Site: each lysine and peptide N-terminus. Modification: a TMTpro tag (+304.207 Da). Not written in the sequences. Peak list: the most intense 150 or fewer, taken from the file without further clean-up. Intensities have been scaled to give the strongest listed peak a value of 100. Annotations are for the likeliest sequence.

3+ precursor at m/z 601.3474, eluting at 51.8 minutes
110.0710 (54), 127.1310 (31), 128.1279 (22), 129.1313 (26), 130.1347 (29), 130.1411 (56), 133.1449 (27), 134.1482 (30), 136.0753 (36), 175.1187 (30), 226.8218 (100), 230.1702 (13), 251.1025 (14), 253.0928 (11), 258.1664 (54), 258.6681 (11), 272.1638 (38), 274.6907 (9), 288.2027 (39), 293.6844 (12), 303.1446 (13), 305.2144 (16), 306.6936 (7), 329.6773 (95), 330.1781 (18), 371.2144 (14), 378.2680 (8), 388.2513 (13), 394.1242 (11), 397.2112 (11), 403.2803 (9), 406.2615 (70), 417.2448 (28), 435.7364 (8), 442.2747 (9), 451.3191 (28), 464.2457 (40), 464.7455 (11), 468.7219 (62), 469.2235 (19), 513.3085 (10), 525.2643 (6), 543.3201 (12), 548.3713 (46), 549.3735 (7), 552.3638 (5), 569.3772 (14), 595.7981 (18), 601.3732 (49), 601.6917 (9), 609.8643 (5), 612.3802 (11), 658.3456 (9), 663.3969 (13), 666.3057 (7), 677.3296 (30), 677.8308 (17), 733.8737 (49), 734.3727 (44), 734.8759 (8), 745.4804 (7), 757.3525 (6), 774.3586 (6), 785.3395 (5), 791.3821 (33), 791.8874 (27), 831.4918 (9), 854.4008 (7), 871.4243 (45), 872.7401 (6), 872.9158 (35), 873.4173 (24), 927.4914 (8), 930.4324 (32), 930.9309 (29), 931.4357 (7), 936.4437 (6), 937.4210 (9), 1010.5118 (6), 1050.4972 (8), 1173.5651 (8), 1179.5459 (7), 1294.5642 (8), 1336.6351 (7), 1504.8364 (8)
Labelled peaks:
immonium H 110.0710
tag reporter 127.1310
tag reporter 128.1279
tag reporter 129.1313
tag reporter 130.1347
tag reporter 130.1411
tag reporter 133.1449
tag reporter 134.1482
y2++ 274.6907
whole tag 305.2144
b3++ 306.6936
b4++ 371.2144
b5++ 435.7364
b1 442.2747
y1 451.3191
b6++ 464.2457
b6++ M+1 464.7455
b2 513.3085
y2 548.3713
y2 M+1 549.3735
b3 612.3802
y3 663.3969
b6 927.4914
ID: HAVEEGLVDPK (confidence 99%)
Modified residues: only the fixed ones
Elemental formula: C68[13C]14H134N16[15N]4O24
Calculated monoisotopic mass: 1801.0231 Da
Precursor mass error: -1.5 ppm
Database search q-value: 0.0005
From protein: Agmatinase (speB, Q6MHV0)
Residues whose order the peaks leave open: L7-V8
Looks chimeric with: THDYDLYYRPNQDELR [z=4] - y1 175.1187, y2 288.2027, y3 417.2448, b2 543.3201, b3 658.3456, y7 871.4243, b5 936.4437

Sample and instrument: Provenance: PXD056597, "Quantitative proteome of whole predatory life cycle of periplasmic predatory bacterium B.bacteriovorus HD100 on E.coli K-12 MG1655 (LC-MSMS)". Sample: Bdellovibrio bacteriovorus HD100. Conditions of this sample: strain: HD100 and K-12 MG1655; material: cell pellet; genotype: wild type; medium: Ca/HEPES buffer. Digestion: trypsin. Mass spectrometer used: Orbitrap Fusion Lumos.